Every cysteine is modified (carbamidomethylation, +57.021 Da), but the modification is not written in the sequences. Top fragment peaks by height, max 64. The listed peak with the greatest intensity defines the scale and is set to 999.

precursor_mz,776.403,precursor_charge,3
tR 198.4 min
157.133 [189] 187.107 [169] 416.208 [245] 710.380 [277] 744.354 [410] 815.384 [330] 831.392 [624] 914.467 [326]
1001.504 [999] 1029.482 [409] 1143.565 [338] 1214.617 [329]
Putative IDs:
1) AGYKPGEQVALALDVAASEFYK [90%]
PTMs: none
Monoisotopic mass: 2326.1845 Da
Explained intensity: 72%
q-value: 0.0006
Residues the ladder does not order: A1-Q8, V9-A10, L11-L13, A17-K22
Assignments:
ion	m/z
y6	744.354
y7	815.384
y8	914.467
y9	1029.482
b8	831.392
b8(2+)	416.208
b10	1001.504

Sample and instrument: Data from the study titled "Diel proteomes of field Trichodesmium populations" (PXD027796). Sample conditions: organism: Trichodesmium; material: colonies of mixed morphology; setting: open ocean surface, subtropical Atlantic; extract: SDS protein extract, tryptic digest. Proteolysis: trypsin. For these measurements the instrument was Q Exactive HF.